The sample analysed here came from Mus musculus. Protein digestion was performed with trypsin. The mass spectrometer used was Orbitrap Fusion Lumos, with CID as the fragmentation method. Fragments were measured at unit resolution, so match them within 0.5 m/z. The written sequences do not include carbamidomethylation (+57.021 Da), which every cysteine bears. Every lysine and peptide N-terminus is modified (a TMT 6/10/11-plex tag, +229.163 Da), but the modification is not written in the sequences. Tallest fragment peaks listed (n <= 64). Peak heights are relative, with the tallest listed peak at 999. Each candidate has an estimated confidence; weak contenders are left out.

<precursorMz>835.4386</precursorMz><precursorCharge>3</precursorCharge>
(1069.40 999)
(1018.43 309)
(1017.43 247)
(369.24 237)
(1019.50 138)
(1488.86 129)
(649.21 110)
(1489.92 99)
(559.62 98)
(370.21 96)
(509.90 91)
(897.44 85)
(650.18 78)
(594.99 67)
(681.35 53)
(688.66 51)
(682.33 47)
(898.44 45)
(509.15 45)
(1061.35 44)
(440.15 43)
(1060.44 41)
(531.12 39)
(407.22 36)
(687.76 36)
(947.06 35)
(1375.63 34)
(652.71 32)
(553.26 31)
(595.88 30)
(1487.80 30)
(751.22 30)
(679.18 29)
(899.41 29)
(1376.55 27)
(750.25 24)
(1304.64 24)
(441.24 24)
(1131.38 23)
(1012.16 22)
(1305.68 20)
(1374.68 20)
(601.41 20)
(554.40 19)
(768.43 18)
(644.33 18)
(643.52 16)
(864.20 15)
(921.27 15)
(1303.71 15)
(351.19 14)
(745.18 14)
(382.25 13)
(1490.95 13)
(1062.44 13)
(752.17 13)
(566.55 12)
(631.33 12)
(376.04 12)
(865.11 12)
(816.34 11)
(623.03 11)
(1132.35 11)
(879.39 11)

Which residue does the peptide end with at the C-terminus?
Arginine, symbol R.

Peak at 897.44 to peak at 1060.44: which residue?
A gap of 163.00 fits tyrosine (Y), residue mass 163.06.

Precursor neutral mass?
2503.294 Da, the result of (m/z minus 1.00728) times 3.

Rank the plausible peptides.
PIIQSEYGADAIPGIHEDPPR (99%)

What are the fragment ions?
{"y3+": 369.24, "b2+": 440.15, "y9++": 509.15, "b3+": 553.26, "b4+": 681.35, "b11++": 687.76, "y6+": 750.25, "b5+": 768.43, "b6+": 897.44, "b6+ isotope": 898.44, "y9+": 1017.43, "b7+": 1060.44, "b11+": 1374.68, "b12+": 1487.80}